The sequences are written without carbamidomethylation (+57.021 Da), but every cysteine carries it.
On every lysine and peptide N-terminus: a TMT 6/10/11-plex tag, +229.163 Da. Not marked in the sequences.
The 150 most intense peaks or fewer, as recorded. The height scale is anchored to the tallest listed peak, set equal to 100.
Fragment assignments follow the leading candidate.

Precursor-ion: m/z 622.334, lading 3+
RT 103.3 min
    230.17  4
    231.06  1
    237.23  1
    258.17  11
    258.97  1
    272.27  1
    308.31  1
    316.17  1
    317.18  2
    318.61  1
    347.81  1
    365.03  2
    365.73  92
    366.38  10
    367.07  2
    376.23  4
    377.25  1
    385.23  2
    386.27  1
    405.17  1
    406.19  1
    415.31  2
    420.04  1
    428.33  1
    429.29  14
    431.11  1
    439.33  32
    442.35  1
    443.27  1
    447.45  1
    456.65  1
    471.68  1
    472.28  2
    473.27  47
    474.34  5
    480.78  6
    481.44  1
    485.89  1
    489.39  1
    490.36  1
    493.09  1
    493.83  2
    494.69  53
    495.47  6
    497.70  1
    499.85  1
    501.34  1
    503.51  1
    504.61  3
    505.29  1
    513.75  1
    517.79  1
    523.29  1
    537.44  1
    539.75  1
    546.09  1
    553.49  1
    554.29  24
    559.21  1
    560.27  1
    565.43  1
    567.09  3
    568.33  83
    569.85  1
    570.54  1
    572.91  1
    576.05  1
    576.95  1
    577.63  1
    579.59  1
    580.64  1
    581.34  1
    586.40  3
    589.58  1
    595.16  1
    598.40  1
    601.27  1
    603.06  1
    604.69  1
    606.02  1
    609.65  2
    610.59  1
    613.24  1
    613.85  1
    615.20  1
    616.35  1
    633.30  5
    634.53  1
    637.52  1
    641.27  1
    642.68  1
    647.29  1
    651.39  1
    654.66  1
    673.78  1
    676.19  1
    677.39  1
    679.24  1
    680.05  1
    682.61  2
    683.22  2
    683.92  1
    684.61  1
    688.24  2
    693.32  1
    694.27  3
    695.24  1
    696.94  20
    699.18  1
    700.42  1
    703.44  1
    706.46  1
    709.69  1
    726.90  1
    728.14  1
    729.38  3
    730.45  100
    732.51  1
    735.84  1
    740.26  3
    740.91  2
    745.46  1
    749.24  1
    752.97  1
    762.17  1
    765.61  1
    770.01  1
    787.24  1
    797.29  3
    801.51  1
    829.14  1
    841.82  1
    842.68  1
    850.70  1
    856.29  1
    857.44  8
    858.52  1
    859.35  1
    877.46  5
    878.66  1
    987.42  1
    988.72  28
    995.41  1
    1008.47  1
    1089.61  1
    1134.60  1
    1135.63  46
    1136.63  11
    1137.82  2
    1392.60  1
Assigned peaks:
317.18: y3++
365.73: y4++
376.23: y1
377.25: y1 iso1
429.29: b5++
439.33: y5++
473.27: y2
474.34: y2 iso1
494.69: b6++
504.61: y6++
568.33: b7++
586.40: y7++
633.30: y3
694.27: b4
695.24: b4 iso1
696.94: b9++
730.45: y4
857.44: b5
858.52: b5 iso1
877.46: y5
878.66: y5 iso1
1135.63: b7
1136.63: b7 iso1
Interpretation: HVDIYMFPCPK (confidence 0.99)
PTMs: only the fixed ones
Elemental formula: C81[13C]8H135N17[15N]2O20S2
Monoisotopic mass: 1863.9781 Da
Intensity explained: 73%
Cleavages seen: 7 of 10
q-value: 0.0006
Order taken from the database: H1-I4

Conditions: The sample under study is from Paratrimastix pyriformis. Conditions of this sample: material: cells; tmt channels: differential centrifugation subcellular fractions (LOPIT). The enzyme used for digestion was trypsin. Fragmentation: CID; instrument: Orbitrap Fusion. Fragments were measured at unit resolution, so match them within 0.5 m/z.